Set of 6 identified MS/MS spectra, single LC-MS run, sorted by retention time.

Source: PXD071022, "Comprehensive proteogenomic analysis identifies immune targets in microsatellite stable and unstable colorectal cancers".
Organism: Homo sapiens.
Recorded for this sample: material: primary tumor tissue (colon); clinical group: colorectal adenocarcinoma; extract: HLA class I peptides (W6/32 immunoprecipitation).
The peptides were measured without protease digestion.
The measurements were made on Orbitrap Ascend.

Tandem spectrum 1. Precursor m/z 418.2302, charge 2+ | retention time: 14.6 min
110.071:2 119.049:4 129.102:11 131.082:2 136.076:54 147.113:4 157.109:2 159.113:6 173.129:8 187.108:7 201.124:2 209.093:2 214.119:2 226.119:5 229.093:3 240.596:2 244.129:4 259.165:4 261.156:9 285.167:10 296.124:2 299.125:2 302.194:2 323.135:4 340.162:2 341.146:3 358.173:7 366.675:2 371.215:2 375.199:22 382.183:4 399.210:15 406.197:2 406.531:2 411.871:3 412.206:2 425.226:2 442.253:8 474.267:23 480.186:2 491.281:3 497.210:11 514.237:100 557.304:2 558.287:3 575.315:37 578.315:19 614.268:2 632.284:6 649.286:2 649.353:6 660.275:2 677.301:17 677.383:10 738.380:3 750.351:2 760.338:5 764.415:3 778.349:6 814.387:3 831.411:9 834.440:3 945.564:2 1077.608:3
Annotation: [(147.113, "y1"), (491.281, "y5"), (578.315, "y6"), (677.383, "y7"), (764.415, "y8"), (129.102, "y1-H2O"), (201.124, "y2-NH3"), (131.082, "a2")]
Top candidate: ASVSSSVAK (prob. 90%)
Explained intensity: 11% | Measured neutral mass: 834.446 Da | Order not shown by the fragments: S5-A8

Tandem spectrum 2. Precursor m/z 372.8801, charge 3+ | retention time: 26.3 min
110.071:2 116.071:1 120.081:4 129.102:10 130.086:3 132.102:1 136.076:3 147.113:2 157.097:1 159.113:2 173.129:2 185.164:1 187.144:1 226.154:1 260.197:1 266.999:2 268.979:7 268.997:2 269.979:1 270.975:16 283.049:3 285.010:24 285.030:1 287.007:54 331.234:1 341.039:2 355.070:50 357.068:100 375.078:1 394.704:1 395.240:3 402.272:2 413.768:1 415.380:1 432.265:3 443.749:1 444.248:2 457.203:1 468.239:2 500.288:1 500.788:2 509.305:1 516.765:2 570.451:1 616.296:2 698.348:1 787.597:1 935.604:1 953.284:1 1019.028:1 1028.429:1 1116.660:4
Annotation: [(147.113, "y1"), (260.197, "y2"), (331.234, "y3"), (402.272, "y4"), (444.248, "y8 2+"), (616.296, "b5"), (129.102, "y1-H2O"), (130.086, "y1-NH3")]
Top candidate: KTQEEVAALK (prob. 90%)
Explained intensity: 8% | Measured neutral mass: 1115.618 Da | Order not shown by the fragments: K1-T2, Q3-E5

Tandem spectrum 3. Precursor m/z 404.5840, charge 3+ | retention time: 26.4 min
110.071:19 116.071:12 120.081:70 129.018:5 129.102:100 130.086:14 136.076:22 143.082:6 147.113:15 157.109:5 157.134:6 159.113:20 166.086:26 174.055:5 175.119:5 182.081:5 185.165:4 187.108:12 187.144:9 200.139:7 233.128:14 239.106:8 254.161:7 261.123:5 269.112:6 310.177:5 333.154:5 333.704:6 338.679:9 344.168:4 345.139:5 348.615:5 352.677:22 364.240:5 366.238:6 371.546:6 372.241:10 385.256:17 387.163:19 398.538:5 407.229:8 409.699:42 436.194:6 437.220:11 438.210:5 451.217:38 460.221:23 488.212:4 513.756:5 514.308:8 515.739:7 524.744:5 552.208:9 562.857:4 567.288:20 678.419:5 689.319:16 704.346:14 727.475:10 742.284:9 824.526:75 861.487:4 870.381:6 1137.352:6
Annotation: [(147.113, "y1"), (187.144, "y3 2+"), (727.475, "y6"), (364.240, "y6 2+"), (824.526, "y7"), (562.857, "y10 2+"), (129.102, "y1-H2O"), (130.086, "y1-NH3")]
Top candidate: STAKPPKEILK (prob. 99%)
Explained intensity: 27% | Measured neutral mass: 1210.730 Da | Order not shown by the fragments: T2-K4, P6-E8

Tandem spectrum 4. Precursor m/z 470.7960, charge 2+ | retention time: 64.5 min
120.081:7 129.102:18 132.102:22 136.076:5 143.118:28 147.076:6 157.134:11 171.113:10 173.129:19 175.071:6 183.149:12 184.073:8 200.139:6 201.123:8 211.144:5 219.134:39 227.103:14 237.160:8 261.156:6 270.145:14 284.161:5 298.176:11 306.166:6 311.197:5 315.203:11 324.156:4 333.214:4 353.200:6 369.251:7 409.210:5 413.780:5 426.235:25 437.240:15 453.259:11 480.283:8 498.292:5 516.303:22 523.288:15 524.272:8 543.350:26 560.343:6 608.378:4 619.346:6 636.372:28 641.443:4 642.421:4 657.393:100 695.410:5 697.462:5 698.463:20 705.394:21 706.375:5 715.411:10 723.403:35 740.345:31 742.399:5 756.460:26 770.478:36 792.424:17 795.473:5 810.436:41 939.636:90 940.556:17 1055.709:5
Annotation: [(261.156, "y2"), (237.160, "y4 2+"), (560.343, "y5"), (657.393, "y6"), (770.478, "y7"), (171.113, "b2"), (129.102, "y1-H2O"), (143.118, "a2")]
Top candidate: AVLPSVLNK (prob. 99%)
Explained intensity: 22% | Measured neutral mass: 939.577 Da | Order not shown by the fragments: A1-V2, V6-L7, N8-K9
Likely interfering peptide: KAPEPLSSL [z=2] - y1 132.102, b2 200.139, y2 219.134, y3 306.166, b4 426.235, y5 516.303, b5 523.288, b6 636.372, b7 723.403, y7 742.399, b8 810.436

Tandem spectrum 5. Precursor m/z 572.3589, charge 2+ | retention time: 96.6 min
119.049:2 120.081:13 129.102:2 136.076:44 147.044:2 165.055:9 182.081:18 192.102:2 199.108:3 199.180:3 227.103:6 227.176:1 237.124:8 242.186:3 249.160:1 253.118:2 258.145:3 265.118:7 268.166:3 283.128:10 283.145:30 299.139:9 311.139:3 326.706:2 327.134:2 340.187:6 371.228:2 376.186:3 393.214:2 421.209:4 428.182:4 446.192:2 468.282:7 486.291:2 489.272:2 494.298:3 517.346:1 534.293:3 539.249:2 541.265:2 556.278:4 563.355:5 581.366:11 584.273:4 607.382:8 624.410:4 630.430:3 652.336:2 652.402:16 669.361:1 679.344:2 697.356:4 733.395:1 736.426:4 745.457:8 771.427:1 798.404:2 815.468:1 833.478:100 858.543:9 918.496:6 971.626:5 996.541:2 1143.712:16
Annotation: [(517.346, "y4"), (630.430, "y5"), (745.457, "y6"), (858.543, "y7"), (971.626, "y8"), (268.166, "b3-H2O"), (563.355, "precursor-H2O 2+"), (1143.712, "precursor")]
Top candidate: ATIIDILTKR (prob. 90%)
Explained intensity: 11% | Measured neutral mass: 1142.703 Da | Order not shown by the fragments: A1-T2, L7-R10
Likely interfering peptide: FYPELKLAY [z=2] - y1 182.081, y2 253.118, b2 311.139, y4 494.298, y5 607.382, y6 736.426, y7 833.478, y8 996.541

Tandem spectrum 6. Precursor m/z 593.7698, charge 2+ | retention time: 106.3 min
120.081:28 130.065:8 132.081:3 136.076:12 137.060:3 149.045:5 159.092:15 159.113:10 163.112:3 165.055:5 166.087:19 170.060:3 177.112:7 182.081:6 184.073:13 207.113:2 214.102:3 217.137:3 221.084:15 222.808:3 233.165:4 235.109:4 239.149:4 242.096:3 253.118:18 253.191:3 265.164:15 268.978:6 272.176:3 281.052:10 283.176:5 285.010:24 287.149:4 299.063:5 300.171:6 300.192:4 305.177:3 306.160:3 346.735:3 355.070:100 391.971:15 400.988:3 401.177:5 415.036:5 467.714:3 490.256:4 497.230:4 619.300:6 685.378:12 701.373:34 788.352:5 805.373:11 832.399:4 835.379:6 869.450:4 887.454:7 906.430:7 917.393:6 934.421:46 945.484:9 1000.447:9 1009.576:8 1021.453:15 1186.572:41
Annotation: [(166.087, "y1"), (253.118, "y2"), (1000.447, "y7"), (490.256, "b3"), (619.300, "b4"), (805.373, "b5"), (934.421, "b6"), (467.714, "b6 2+"), (1021.453, "b7"), (235.109, "y2-H2O"), (835.379, "y6-H2O"), (788.352, "b5-NH3"), (917.393, "b6-NH3"), (306.160, "a2"), (906.430, "a6"), (120.081, "immonium F"), (159.092, "immonium W")]
Top candidate: WFREWESF (prob. 99%)
Explained intensity: 31% | Measured neutral mass: 1185.525 Da | Order not shown by the fragments: F2-R3